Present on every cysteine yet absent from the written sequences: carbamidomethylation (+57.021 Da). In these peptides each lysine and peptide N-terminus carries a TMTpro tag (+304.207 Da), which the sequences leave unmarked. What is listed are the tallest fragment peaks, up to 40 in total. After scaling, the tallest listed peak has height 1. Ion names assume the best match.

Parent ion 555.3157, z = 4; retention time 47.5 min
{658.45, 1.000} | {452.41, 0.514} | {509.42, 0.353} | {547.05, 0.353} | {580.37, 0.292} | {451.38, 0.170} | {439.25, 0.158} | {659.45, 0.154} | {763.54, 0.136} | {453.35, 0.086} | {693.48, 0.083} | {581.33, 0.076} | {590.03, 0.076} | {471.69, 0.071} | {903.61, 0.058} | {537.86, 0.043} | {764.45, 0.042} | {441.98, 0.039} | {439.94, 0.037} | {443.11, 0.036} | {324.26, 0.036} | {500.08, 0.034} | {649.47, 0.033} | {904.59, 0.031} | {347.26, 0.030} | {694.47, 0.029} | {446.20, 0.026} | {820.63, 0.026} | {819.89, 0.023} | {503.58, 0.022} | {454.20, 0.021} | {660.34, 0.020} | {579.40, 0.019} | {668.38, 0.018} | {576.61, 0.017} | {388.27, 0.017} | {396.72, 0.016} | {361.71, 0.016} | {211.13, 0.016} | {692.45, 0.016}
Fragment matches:
347.26,y3(2+)
446.20,y6(3+)
451.38,y1
452.41,y5(2+)
580.37,y2
581.33,y2 iso1
649.47,b5-18(2+)
658.45,b5(2+)
693.48,y3
694.47,y3 iso1
763.54,b7(2+)
819.89,b8(2+)
903.61,y5
904.59,y5 iso1
Match: ECCEKPLLEK
Estimated confidence: 99%
Not ruled out: none found
PTMs: only the fixed ones
Formula: C78[13C]21H167N17[15N]6O28S2
Precursor error: +0.8 ppm
Bonds covered: 5 of 9
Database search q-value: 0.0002
From protein: Albumin (ALB, P02768)
Precursor neutral mass: 2217.234 Da
Residues whose order the peaks leave open: E1-E4, P6-L7

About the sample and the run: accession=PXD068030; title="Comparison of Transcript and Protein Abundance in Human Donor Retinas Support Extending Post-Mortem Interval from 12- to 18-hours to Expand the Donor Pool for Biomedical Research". Derived from Homo sapiens. Recorded for this sample: material: retina (macular punch inferior to fovea); mixed in multiplex: post-mortem interval 12 h and 18 h, 7 donors; fraction: high pH fraction 27% acetonitrile. Digestion: trypsin. The peptide ions were fragmented by CID; the mass spectrometer was Orbitrap Eclipse. MS2 resolution: low (0.5 m/z tolerance).